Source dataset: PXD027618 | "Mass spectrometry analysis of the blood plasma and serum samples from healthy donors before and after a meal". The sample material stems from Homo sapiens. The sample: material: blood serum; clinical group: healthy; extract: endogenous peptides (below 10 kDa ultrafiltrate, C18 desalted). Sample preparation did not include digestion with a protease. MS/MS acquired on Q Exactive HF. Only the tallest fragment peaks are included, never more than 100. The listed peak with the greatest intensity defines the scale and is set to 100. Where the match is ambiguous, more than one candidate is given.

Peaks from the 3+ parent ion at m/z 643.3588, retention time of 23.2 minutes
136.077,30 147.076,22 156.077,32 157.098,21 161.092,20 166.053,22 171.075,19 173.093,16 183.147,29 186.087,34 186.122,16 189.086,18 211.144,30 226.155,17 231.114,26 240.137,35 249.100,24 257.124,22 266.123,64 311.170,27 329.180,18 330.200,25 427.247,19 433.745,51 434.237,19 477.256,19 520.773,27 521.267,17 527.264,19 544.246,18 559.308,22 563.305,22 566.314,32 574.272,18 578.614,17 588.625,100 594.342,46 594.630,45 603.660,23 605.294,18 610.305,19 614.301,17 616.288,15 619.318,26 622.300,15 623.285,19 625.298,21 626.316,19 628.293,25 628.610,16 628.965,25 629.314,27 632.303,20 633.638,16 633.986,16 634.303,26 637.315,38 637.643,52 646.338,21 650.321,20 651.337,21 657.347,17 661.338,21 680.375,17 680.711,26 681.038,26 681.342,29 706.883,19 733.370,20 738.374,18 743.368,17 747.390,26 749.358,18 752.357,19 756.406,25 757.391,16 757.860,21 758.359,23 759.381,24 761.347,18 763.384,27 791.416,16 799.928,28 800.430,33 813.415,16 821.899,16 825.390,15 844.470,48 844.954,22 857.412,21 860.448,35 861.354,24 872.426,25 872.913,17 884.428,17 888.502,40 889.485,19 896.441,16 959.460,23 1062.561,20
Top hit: HQKISSGKSSPFKVSPLT - very likely, 90%
PTMs: none; Theoretical neutral mass: 1927.0527 Da; Precursor error: +1.0 ppm; Protein: Caveolae-associated protein 2 (CAVIN2, O95810); Taxon: Homo sapiens
Annotated peaks:
  330.200 y3
  888.502 y8
  1062.561 y10
  266.123 b2
  594.342 b5
  738.374 b7
  433.745 b8^2
  477.256 b9^2
  520.773 b10^2
  706.883 b13^2
  756.406 b14^2
  799.928 b15^2
  249.100 b2-NH3
  791.416 b15-NH3^2
  800.430 b15^2 13C